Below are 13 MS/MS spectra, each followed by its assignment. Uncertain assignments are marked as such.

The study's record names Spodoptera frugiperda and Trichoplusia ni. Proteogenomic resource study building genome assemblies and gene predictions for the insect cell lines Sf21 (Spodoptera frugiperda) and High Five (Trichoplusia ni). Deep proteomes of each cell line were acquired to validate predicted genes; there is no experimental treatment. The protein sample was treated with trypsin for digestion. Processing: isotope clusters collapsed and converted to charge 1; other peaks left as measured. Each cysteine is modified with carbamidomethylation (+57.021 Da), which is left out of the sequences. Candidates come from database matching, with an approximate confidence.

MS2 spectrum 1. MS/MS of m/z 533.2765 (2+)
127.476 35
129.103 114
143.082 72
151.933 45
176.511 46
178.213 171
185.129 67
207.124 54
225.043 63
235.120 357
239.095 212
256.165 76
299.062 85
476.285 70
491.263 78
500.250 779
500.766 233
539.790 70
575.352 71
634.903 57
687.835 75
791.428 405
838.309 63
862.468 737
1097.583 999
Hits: no peptide assigned
Neutral mass: 1064.538 Da

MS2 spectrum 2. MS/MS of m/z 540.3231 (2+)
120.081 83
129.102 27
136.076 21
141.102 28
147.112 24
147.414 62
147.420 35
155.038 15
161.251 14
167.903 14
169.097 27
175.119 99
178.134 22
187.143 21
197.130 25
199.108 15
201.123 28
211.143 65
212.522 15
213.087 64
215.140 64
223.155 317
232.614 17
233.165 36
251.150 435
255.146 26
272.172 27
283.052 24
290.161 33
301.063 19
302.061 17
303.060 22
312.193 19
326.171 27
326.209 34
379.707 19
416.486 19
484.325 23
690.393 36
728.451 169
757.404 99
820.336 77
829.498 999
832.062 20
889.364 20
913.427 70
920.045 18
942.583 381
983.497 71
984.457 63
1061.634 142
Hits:
- HLTMLLVPR [fairly confident, 95%]
Precursor error: -0.4 ppm
Intensity explained: 64%
Backbone bonds with an ion: 6 of 8
From protein: Conserved oligomeric Golgi complex subunit 1 (LOC113503349, A0A7E5WK17)
Neutral mass: 1078.632 Da
Order not shown by the fragments: M4-L5, L6-V7
Assignments:
y1 175.12
y2 272.17
y4 484.33
y6 728.45
y7 829.50
y8 942.58
b2 251.15
y2-NH3 255.15
a2 223.16
internal LT-CO 187.14
internal VP 197.13
internal LT 215.14

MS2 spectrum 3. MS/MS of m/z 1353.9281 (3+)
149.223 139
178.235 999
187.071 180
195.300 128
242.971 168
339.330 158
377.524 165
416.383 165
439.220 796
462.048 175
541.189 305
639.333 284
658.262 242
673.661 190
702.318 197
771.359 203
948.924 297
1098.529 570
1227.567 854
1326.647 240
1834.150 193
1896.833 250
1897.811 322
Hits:
- EQDGEVLPMGSTVEM[Oxidation]LSTENPDNDEVEETTQSIYEK [doubtful, 30%]
- EQDGEVLPM[Oxidation]GSTVEMLSTENPDNDEVEETTQSIYEK [doubtful, 30%]
The site of the modification is ambiguous.
Neutral mass: 4058.762 Da
Assignments (top candidate):
y3 439.22
y5 639.33
y9 1098.53
y10 1227.57
y11 1326.65
y16 1896.83
y16²⁺ 948.92
b6 658.26
b7 771.36
b5-H2O 541.19
internal GE 187.07

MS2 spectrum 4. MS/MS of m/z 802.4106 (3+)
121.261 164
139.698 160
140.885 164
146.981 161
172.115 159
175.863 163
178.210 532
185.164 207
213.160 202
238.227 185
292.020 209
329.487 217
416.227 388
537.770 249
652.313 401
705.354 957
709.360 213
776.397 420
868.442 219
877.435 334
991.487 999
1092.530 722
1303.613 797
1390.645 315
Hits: none found
Neutral mass: 2404.210 Da

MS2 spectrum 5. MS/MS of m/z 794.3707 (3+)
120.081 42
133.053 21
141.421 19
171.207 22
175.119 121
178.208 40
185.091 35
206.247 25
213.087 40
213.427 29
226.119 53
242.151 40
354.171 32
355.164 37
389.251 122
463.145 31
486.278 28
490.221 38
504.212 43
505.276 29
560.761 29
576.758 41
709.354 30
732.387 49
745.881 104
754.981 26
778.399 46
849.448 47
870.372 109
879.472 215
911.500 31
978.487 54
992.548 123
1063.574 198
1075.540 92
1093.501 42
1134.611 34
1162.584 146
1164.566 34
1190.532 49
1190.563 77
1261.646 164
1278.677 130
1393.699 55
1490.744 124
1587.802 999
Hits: no confident match
Neutral mass: 2380.090 Da

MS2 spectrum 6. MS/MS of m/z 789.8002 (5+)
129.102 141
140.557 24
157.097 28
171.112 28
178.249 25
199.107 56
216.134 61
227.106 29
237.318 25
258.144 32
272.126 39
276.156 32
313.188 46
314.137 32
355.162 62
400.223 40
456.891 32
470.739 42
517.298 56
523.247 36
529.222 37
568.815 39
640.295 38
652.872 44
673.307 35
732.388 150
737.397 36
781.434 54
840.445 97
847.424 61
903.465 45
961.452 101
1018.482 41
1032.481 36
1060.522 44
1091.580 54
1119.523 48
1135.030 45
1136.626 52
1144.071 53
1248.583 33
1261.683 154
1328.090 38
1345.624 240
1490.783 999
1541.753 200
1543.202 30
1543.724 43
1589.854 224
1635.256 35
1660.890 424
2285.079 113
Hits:
- SPSKPTELKPAPAADVAPTQSDSKPVPESANDSQLQEK [fairly confident, 90%]
Precursor error: -0.1 ppm
Intensity explained: 80%
Backbone bonds with an ion: 18 of 37
From protein: Neurofilament heavy polypeptide-like isoform X1 (LOC113505738, A0A7E5WU28)
Neutral mass: 3943.965 Da
Order not shown by the fragments: S1-S3, P5-L8, K9-A11, P12-A13, A14-D15, P18-K24, P25-V26, S33-Q34, L35-Q36, E37-K38
Assignments:
y2 276.16
y4 517.30
y6 732.39
y7 847.42
y8 961.45
y9 1032.48
y10 1119.52
y11 1248.58
y12 1345.62
y12²⁺ 673.31
y14 1541.75
y21 2285.08
b3 272.13
b4 400.22
b8 840.45
b11 1136.63
b11²⁺ 568.82
b13²⁺ 652.87
b15 1490.78
b16 1589.85
b17 1660.89
y1-H2O 129.10
y2-H2O 258.14
b15-NH3²⁺ 737.40
a2 157.10
internal VA 171.11
internal PT 199.11
internal SK 216.13
internal PSK 313.19
internal PES 314.14
internal PAAD 355.16
internal PTQSD 529.22

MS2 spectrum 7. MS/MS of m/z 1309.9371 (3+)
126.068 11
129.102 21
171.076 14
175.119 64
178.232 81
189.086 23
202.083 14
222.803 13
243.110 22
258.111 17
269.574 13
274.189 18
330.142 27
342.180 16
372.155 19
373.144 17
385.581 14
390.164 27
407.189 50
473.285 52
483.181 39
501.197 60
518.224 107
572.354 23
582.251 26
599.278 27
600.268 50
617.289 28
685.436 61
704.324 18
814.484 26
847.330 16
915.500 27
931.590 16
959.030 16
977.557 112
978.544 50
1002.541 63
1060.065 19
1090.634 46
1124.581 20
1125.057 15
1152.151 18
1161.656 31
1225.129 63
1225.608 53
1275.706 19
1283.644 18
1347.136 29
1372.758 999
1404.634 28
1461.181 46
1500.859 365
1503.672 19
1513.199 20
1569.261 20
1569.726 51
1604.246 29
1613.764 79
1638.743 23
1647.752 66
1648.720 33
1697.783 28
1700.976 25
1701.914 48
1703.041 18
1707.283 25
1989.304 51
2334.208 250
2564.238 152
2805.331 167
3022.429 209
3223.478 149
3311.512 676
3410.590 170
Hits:
- TSSNQVSSDTDNQDDSQDSSESIKPNAIYEIVQAVR [confident, 99%]
Precursor error: +0.1 ppm
Intensity explained: 76%
Backbone bonds with an ion: 27 of 35
Neutral mass: 3926.789 Da
Order not shown by the fragments: T1-S2, S3-N4, S8-D9, D11-Q13, S16-Q17, S22-I23, Q33-A34
Assignments:
y1 175.12
y2 274.19
y4 473.29
y5 572.35
y6 685.44
y7 814.48
y8 977.56
y9 1090.63
y10 1161.66
y11 1275.71
y12 1372.76
y13 1500.86
y15 1700.98
y16²⁺ 915.50
y17²⁺ 959.03
y18²⁺ 1002.54
y19²⁺ 1060.07
y21 2334.21
y22²⁺ 1225.13
y23 2564.24
y26²⁺ 1461.18
y27 3022.43
y30 3311.51
y31 3410.59
b2 189.09
b4 390.16
b5 518.22
b6 617.29
b7 704.32
y29-NH3²⁺ 1604.25
y30-NH3²⁺ 1647.75
b2-H2O 171.08
b3-H2O 258.11
b4-H2O 372.16
b5-NH3 501.20
b6-H2O 599.28
b6-NH3 600.27
internal SN 202.08
internal NQ 243.11
internal SNQ 330.14
internal NQV 342.18

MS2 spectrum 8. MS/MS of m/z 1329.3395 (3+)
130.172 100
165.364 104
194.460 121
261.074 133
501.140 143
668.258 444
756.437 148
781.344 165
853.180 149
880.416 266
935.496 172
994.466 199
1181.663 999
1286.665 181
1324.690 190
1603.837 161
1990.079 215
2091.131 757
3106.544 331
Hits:
- [Acetyl]-SGTEHNIVNSMQQLSVQPNVSGPTEKPTQVVTPAVNR [tentative, 60%]
Neutral mass: 3984.997 Da
Assignments:
y7 756.44
y11 1181.66
y20 2091.13
y29 3106.54
b6 668.26
b7 781.34
b8 880.42
b9 994.47

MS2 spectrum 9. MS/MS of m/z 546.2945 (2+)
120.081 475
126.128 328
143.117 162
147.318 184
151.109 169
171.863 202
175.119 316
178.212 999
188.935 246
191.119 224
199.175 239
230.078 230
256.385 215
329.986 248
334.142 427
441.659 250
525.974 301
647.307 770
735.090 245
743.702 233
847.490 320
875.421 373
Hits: no confident match
Neutral mass: 1090.574 Da

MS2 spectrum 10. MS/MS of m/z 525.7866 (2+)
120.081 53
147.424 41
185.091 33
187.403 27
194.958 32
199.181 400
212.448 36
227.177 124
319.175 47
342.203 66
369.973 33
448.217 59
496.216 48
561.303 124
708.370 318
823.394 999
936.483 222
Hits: unknown
Neutral mass: 1049.559 Da

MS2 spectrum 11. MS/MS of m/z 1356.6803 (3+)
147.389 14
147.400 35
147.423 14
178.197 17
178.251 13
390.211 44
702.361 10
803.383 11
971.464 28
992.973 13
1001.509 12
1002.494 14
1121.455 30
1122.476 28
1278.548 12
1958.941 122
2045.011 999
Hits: unidentified
Neutral mass: 4067.019 Da

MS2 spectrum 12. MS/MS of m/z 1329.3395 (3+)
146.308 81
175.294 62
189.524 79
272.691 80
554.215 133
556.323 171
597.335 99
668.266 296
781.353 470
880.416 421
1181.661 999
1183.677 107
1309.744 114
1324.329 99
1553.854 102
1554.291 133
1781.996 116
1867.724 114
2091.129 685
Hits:
- [Acetyl]-SGTEHNIVNSMQQLSVQPNVSGPTEKPTQVVTPAVNR [tentative, 60%]
Neutral mass: 3984.997 Da
Assignments:
y5 556.32
y11 1181.66
y12 1309.74
y20 2091.13
b5 554.22
b6 668.27
b7 781.35
b8 880.42

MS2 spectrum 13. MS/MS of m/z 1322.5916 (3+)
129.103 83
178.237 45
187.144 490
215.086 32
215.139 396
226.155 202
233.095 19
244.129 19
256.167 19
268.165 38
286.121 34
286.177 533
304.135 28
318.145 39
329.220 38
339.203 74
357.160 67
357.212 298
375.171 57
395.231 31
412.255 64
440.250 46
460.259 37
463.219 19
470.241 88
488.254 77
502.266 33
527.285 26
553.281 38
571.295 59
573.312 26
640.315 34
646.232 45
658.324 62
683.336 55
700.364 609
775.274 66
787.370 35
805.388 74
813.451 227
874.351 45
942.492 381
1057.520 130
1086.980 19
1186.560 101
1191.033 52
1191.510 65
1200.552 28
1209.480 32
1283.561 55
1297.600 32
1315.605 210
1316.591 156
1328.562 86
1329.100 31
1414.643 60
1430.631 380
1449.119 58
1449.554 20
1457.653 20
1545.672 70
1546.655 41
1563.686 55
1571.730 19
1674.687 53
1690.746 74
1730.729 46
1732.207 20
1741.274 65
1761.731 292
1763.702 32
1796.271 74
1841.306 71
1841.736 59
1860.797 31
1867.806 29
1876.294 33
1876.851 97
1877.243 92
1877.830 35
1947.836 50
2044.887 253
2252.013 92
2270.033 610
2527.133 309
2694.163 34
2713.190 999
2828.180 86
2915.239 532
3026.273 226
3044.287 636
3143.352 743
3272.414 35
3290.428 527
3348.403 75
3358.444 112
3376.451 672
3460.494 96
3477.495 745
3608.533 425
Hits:
- TLAAMTSFVESDGEGAEPKPSVSEDDEEDELPARDEL [confident, 99%]
Precursor error: -0.0 ppm
Intensity explained: 74%
Backbone bonds with an ion: 25 of 36
From protein: Protein disulfide-isomerase (LOC113501048, A0A7E5WAY7)
Neutral mass: 3964.753 Da
Order not shown by the fragments: T1-L2, T6-S7, S11-D12, G13-E14, G15-E17, P32-L37
Assignments:
y6 700.36
y7 813.45
y8 942.49
y9 1057.52
y10 1186.56
y11 1315.61
y12 1430.63
y13 1545.67
y14 1674.69
y15 1761.73
y16 1860.80
y17 1947.84
y18 2044.89
y19²⁺ 1086.98
y20 2270.03
y23 2527.13
y25 2713.19
y27 2915.24
y28 3044.29
y29 3143.35
y30 3290.43
y35²⁺ 1876.29
b2 215.14
b3 286.18
b4 357.21
b5 488.25
y6-NH3 683.34
y11-H2O 1297.60
y20-H2O 2252.01
y21-H2O²⁺ 1191.03
y21-NH3²⁺ 1191.51
y27-H2O²⁺ 1449.12
y28-H2O 3026.27
y29-NH3²⁺ 1563.69
y30-H2O 3272.41
y32-H2O 3460.49
y33-H2O²⁺ 1796.27
y35-NH3²⁺ 1867.81
b3-H2O 268.17
b4-H2O 339.20
b5-H2O 470.24
b6-H2O 571.30
b7-H2O 658.32
b8-H2O 805.39
a2 187.14
a4 329.22
a5 460.26
precursor-H2O³⁺ 1316.59
internal MT-H2O 215.09
internal PK 226.16
internal MT 233.10
internal LAA 256.17
internal AMT-H2O 286.12
internal AMT 304.14
internal AAMT 375.17
internal KPSV 412.26
internal SFVE 463.22